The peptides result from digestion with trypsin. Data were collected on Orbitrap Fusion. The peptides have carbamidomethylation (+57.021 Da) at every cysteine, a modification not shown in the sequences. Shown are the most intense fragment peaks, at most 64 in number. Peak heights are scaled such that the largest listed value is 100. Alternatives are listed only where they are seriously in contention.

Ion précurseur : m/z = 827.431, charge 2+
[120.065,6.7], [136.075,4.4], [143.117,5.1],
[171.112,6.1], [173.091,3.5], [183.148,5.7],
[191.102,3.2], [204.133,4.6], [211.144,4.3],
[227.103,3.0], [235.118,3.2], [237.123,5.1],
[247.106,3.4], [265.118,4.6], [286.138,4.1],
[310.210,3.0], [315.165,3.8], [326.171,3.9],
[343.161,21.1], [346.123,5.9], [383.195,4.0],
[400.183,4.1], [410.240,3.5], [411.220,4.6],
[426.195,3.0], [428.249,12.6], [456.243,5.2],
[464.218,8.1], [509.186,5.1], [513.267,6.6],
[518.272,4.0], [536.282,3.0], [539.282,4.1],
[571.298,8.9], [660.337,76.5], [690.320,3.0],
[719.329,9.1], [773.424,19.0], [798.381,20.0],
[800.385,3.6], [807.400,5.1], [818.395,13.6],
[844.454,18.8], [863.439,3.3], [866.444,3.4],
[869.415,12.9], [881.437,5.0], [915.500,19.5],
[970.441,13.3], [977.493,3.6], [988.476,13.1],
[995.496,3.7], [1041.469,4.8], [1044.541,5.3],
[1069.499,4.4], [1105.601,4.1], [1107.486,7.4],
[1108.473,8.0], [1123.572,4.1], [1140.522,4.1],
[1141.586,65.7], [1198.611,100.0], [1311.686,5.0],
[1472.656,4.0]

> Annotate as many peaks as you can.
{"y2 +GK": 204.13, "y4 +ME": 464.22, "y6 +PV": 660.34, "y7 +L": 773.42, "y8 +A": 844.45, "y9 +A": 915.50, "y10 +E": 1044.54, "y11 +P": 1141.59, "y11^2+": 571.30, "y12 +G": 1198.61, "y13 +I": 1311.69, "b2 +GL": 171.11, "b4 +GD": 343.16, "b5 +I": 456.24, "b6 +G": 513.27, "b10": 881.44, "y3-18": 315.17, "y11-18": 1123.57, "b10-18": 863.44, "a2": 143.12, "a5": 428.25, "internal LP-28": 183.15, "internal LP": 211.14, "internal PE": 227.10, "internal LGD": 286.14, "internal LPV": 310.21}

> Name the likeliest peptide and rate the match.
GLGDIGPEAALPVMEGK [almost certain, 99%]

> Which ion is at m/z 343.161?
The ion b4 gives the peak at m/z 343.161; it corresponds to the first 4 residues (GLGD), charge 1+.